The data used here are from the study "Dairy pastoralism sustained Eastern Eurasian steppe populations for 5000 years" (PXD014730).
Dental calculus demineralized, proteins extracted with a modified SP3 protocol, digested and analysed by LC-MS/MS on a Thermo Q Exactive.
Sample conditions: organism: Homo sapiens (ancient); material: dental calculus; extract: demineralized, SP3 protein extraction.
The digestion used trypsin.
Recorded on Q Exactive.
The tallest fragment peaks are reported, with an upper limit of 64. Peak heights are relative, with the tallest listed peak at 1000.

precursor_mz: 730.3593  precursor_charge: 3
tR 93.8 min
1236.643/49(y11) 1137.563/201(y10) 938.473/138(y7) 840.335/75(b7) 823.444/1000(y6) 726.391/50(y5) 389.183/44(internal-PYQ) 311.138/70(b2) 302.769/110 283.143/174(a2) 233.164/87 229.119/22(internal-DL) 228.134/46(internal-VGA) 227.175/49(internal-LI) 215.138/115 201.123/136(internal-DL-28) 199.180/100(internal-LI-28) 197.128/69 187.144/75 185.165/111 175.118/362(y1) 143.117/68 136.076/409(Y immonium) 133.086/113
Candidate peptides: {"FYADDDLIVGAADPYQLFR": "probable"}
Calculated monoisotopic mass: 2188.0477 Da
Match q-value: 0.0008
Order taken from the database: F1-Y2, A3-L7, G10-A12, Y15-F18